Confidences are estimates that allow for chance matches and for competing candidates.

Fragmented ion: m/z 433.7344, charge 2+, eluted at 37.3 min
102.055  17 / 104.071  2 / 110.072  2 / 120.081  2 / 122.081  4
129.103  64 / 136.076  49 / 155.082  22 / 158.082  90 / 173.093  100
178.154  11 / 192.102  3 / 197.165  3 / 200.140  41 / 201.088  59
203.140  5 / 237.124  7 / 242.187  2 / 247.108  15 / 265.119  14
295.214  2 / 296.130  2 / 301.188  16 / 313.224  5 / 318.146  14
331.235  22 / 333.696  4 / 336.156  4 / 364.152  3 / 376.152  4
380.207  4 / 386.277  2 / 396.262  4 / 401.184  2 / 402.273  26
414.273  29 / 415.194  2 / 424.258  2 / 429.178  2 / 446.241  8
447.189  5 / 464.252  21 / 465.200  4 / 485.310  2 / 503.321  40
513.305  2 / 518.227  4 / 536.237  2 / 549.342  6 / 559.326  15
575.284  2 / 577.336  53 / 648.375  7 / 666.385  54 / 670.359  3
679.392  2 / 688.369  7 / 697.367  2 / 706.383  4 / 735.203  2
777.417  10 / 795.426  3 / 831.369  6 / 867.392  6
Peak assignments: 203.140 (y2 +IA); 331.235 (y3 +K); 402.273 (y4 +A); 503.321 (y5 +T); 666.385 (y6 +Y); 333.696 (y6++); 795.426 (y7 +E); 201.088 (b2 +AE); 364.152 (b3 +Y); 465.200 (b4 +T); 536.237 (b5 +A); 777.417 (b7 +KI); 313.224 (y3-H2O); 485.310 (y5-H2O); 648.375 (y6-H2O); 447.189 (b4-H2O); 518.227 (b5-H2O); 380.207 (b7-H2O++); 173.093 (a2); 336.156 (a3); 200.140 (int. AK); 237.124 (int. YT-CO); 242.187 (int. KI); 247.108 (int. YT-H2O); 265.119 (int. YT); 301.188 (int. TAK); 414.273 (int. TAKI); 464.252 (int. YTAK); 102.055 (immonium E); 136.076 (immonium Y)
Leading candidate: AEYTAKIA
Estimated probability: 0.99
Other possibilities: -
Modified residues: none
Chemical formula: C39H63N9O13
Share of listed intensity explained: 62%
Bond coverage: 7 of 7
Organism: Homo sapiens

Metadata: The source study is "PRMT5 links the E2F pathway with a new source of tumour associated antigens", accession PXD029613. Sample species: Homo sapiens. No protease step here; the peptides were measured undigested. The instrument in this experiment was Orbitrap Fusion Lumos.